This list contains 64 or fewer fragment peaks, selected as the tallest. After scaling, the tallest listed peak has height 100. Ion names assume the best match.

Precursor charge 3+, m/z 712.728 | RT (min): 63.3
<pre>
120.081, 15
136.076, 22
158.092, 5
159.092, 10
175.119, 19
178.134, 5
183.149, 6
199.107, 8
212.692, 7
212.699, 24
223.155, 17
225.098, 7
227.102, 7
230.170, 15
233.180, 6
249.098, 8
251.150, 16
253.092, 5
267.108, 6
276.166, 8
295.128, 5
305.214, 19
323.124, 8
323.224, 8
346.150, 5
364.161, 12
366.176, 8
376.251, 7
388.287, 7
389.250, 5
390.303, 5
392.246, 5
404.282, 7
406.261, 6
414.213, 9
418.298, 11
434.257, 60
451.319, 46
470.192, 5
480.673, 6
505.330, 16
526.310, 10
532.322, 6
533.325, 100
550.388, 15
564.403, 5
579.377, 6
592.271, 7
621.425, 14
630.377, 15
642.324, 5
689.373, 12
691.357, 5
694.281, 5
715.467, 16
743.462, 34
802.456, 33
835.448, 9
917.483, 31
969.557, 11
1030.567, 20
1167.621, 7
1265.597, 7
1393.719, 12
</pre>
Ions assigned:
136.076,imm(Y)
158.092,y1-NH3
175.119,y1
199.107,internal PE-CO
223.155,internal HI-CO
227.102,internal PE
249.098,internal EH-H2O
251.150,internal HI
267.108,internal EH
276.166,y2
305.214,cleaved tag
346.150,internal PEH-H2O
364.161,internal PEH
366.176,internal HID
389.250,y3
406.261,a1
414.213,internal IYH
434.257,b1
505.330,a2
526.310,y4
533.325,b2
592.271,internal PEHID
630.377,b3
689.373,y5
715.467,a4
743.462,b4
802.456,y6
917.483,y7
969.557,b6
1030.567,y8
1167.621,y9
1393.719,y11
Call: [TMTpro]-EVPIPEHIDIYHLTR, very high
Share of listed intensity explained: 66%; Backbone bonds with an ion: 13 of 14; Stretches of unproven order: P5-E6

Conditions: This one is from Rattus norvegicus. The sample: material: whole brain. Peptides were produced with trypsin as the protease. Spectra from Orbitrap Fusion, fragmentation method HCD.